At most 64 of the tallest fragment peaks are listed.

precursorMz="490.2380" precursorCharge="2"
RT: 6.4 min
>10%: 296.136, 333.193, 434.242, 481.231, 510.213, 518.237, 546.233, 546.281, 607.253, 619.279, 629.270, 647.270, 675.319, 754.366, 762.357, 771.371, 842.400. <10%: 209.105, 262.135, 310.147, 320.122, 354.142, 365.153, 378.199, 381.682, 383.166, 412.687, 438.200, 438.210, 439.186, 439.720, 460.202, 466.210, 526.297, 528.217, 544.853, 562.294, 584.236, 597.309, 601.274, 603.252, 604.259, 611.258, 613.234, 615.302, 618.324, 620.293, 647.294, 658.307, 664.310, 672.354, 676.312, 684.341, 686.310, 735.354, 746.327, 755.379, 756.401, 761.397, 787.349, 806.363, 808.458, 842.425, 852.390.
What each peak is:
- 209.105: b2
- 296.136: b3
- 333.193: y2
- 365.153: b4-H2O
- 383.166: b4
- 434.242: y3
- 439.186: int. SSYT
- 481.231: p-H2O++
- 518.237: a5
- 528.217: b5-H2O
- 546.233: b5
- 597.309: y4
- 629.270: b6-H2O
- 647.270: b6
- 684.341: y5
- 771.371: y6
- 842.400: y7
Candidates, best first:
1) HASSYTWK [99%]
Modified residues: none
Share of listed intensity explained: 39%
Bond coverage: 6 of 7
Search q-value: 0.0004

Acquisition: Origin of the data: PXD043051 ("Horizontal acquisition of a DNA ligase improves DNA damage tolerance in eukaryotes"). In terms of species, the sample is from Adineta vaga. Sample conditions: material: whole animal soluble protein extract. Protein cleavage by trypsin. The experiment used timsTOF Pro as its mass spectrometer.